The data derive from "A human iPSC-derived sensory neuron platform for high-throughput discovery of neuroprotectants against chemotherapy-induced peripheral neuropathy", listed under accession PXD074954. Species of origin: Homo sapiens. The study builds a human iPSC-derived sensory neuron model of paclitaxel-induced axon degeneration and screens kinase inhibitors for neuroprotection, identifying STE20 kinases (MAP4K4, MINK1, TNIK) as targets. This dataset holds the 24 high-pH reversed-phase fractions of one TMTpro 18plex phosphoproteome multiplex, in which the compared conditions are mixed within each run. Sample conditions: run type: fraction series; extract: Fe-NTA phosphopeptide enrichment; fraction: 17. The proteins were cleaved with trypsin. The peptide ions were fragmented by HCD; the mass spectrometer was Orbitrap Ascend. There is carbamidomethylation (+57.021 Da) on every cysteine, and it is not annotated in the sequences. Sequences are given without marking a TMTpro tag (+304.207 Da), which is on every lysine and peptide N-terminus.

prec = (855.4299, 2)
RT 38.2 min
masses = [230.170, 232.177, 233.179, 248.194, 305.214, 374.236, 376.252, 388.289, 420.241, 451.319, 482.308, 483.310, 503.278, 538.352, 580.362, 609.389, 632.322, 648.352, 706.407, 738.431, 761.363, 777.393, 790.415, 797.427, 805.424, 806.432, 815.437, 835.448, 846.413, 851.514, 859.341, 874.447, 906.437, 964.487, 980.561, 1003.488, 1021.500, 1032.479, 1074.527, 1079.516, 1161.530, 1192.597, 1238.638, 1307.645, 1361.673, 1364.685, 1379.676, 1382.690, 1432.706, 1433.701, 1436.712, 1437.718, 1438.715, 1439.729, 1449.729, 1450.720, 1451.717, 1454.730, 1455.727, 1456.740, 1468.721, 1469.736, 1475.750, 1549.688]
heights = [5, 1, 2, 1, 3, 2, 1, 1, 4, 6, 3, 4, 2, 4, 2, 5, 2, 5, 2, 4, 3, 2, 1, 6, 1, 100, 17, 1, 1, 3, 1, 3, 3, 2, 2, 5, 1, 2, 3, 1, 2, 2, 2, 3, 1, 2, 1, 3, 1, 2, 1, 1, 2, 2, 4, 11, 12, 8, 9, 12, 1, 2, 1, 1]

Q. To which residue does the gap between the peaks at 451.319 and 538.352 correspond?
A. Observed difference: 87.033. Matching residue: serine (S). Residue mass: 87.032.

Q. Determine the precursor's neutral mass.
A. 1708.845 Da, where the mass equals 2 times (m/z − 1.00728).

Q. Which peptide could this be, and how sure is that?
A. S(+79.97)EEELEASK
P(correct): 0.99

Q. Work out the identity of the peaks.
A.
| m/z | ion |
|---|---|
| 305.214 | whole tag |
| 451.319 | y1 |
| 503.278 | b2-H3PO4 |
| 538.352 | y2 |
| 609.389 | y3 |
| 632.322 | b3-H3PO4 |
| 738.431 | y4 |
| 761.363 | b4-H3PO4 |
| 806.432 | prec-H3PO4 2+ |
| 851.514 | y5 |
| 859.341 | b4 |
| 874.447 | b5-H3PO4 |
| 980.561 | y6 |
| 1003.488 | b6-H3PO4 |
| 1074.527 | b7-H3PO4 |
| 1238.638 | y8 |

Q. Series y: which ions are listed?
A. y1, y2, y3, y4, y5, y6 and y8.

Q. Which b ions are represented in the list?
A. b4.